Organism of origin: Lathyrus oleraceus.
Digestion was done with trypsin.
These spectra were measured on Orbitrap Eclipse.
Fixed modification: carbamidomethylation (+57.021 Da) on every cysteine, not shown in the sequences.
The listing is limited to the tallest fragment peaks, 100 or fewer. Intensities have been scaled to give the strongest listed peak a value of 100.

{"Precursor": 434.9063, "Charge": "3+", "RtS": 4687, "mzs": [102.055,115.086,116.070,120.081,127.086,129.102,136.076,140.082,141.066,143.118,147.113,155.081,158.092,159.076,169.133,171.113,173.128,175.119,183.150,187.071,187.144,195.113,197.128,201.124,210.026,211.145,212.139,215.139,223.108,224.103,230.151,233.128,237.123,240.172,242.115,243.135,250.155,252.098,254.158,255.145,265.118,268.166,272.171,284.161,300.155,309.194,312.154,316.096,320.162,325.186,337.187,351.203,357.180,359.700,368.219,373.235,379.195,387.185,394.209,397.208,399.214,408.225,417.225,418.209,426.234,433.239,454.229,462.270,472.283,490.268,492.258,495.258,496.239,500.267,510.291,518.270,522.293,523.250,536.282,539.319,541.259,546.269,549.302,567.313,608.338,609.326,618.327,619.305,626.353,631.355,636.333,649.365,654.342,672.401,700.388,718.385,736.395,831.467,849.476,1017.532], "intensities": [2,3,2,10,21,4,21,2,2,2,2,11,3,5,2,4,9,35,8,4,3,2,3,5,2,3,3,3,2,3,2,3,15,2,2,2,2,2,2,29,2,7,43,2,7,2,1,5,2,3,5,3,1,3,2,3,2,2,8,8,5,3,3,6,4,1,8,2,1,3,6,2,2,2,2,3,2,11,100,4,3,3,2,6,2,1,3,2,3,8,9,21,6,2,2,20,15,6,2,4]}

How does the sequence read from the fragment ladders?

The precursor sits at m/z 434.9063 with charge 3+, so the neutral mass is 1301.697 Da.

y series from the C-terminal end, starting value H2O + H+ (19.018):
y1 175.119: +156.101 = R
y2 272.171: +97.052 = P
y4 536.282: +264.111 = perhaps T + Y (order unknown)
y5 649.365: +113.083 = L/I
y6 736.395: +87.030 = S
y7 849.476: +113.081 = L/I
MH+ - last y ion: 453.23 = residues left unassigned

b series from the N-terminal end, starting value H+ (1.007):
b2 155.081: +154.074 = perhaps G + P (order unknown)
b3 268.166: +113.085 = L/I
b4 325.186: +57.020 = G
b5 454.229: +129.043 = E
b6 567.313: +113.084 = L/I
b7 654.342: +87.029 = S

Result: [154.074]LGELSL[264.111]PR, incomplete where a mass is shown. I and L are not distinguished.

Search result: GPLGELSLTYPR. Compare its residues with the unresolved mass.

GP accounts for the 154.074 gap (calc. 154.074).
TY accounts for the 264.111 gap (calc. 264.111).
Its calculated mass is 1301.698 Da, and the precursor gives 1301.697.

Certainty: 99%
Peak annotations: 102.055 is E immonium, 127.086 is a2, 136.076 is Y immonium, 143.118 is int LG-CO, 155.081 is b2, 158.092 is y1-NH3, 159.076 is int GE-CO, 171.113 is int LG, 173.128 is int LS-CO, 175.119 is y1, 183.150 is int PL-CO, 187.071 is int GE, 187.144 is int LT-CO, 197.128 is int LT-H2O, 201.124 is int LS, 211.145 is int PL, 215.139 is int LT, 237.123 is int TY-CO, 240.172 is a3, 243.135 is int EL, 250.155 is b3-H2O, 255.145 is y2-NH3, 265.118 is int TY, 268.166 is b3, 272.171 is y2, 300.155 is int LGE, 325.186 is b4, 359.700 is y6-H2O++, 387.185 is int GELS, 397.208 is int PLGE, 417.225 is y3-H2O, 418.209 is y3-NH3, 426.234 is a5, 454.229 is b5, 510.291 is int PLGEL, 518.270 is y4-H2O, 536.282 is y4, 539.319 is a6, 549.302 is b6-H2O, 567.313 is b6, 626.353 is a7, 631.355 is y5-H2O, 636.333 is b7-H2O, 649.365 is y5, 654.342 is b7, 718.385 is y6-H2O, 736.395 is y6, 831.467 is y7-H2O, 849.476 is y7, 1017.532 is y9-H2O